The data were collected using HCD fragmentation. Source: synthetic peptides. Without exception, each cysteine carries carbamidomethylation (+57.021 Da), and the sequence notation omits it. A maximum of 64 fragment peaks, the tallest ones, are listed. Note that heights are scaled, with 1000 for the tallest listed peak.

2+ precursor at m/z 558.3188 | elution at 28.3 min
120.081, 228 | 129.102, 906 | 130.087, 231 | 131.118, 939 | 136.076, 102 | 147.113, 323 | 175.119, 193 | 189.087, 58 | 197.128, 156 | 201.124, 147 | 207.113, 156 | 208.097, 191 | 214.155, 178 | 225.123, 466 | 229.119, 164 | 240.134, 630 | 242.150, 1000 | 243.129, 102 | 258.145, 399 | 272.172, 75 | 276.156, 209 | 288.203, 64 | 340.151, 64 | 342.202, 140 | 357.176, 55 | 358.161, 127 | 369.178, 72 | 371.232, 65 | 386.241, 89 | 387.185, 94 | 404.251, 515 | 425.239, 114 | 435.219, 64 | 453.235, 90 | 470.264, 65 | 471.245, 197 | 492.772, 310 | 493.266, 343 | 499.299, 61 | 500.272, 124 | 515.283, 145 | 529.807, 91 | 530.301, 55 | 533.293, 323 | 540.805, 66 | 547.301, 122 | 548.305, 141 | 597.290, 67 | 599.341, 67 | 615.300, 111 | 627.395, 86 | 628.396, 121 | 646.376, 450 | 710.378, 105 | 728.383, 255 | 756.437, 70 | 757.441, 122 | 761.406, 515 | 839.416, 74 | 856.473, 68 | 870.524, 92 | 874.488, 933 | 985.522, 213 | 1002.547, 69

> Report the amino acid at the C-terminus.
Lysine, i.e. K.

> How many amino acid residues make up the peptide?
A total of 9 residues.

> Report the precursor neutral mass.
1114.623 Da, obtained as 2 × (m/z − 1.00728).

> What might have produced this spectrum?
LQLDIEKEK, 0.99

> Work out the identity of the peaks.
129.102 [y1-H2O], 130.087 [y1-NH3], 147.113 [y1], 201.124 [internal LD-CO], 214.155 [a2], 225.123 [b2-NH3], 229.119 [internal LD], 242.150 [b2], 258.145 [y2-H2O], 276.156 [y2], 340.151 [internal DIE-H2O], 342.202 [internal LDI], 357.176 [internal QLD], 358.161 [internal DIE], 369.178 [internal EKE-H2O], 371.232 [internal IEK], 386.241 [y3-H2O], 387.185 [internal EKE], 404.251 [y3], 453.235 [b4-NH3], 470.264 [b4], 471.245 [internal LDIE], 492.772 [y8-H2O^2+], 493.266 [y8-NH3^2+], 500.272 [internal IEKE], 515.283 [y4-H2O], 533.293 [y4], 646.376 [y5], 761.406 [y6], 856.473 [y7-H2O], 874.488 [y7], 985.522 [y8-NH3], 1002.547 [y8]

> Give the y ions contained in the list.
y1, y2, y3, y4, y5, y6, y7 and y8.

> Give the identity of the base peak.
The peak at m/z 242.150 is b2: the first 2 residues (LQ), charge 1+.

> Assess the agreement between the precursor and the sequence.
The calculated m/z is 558.3190, so the error is -0.3 ppm.

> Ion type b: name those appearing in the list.
b2 and b4.